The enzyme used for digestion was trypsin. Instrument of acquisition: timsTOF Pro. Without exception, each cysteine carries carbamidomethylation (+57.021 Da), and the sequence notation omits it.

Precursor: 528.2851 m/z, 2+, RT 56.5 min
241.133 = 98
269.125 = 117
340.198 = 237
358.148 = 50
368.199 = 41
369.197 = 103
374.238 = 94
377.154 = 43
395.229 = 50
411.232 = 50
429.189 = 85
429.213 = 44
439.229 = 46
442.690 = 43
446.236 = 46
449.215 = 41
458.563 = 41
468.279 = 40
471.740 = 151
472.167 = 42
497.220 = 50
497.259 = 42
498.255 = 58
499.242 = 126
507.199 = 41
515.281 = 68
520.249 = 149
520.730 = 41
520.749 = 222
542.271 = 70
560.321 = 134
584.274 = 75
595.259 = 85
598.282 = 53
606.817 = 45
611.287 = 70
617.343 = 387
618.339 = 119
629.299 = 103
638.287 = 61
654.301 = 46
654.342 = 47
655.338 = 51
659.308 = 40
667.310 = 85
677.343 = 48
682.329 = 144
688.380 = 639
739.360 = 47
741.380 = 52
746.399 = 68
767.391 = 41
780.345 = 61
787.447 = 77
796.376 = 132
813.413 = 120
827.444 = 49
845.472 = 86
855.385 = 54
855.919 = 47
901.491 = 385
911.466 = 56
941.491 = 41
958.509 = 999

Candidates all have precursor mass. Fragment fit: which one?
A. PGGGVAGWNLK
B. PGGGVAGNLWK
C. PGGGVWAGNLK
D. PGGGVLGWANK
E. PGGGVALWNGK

PGGGVAGWNLK, labeled A.

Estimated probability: 0.99
Peak labels:
* 374.238 = y3 +NLK
* 560.321 = y4 +W
* 617.343 = y5 +G
* 688.380 = y6 +A
* 787.447 = y7 +V
* 901.491 = y9 +GG
* 958.509 = y10 +G
* 269.125 = b4
* 368.199 = b5 +V
* 439.229 = b6 +A
* 682.329 = b8 +GW
* 796.376 = b9 +N
* 827.444 = y8-NH3
* 941.491 = y10-NH3
* 340.198 = a5
* 429.189 = AGWN internal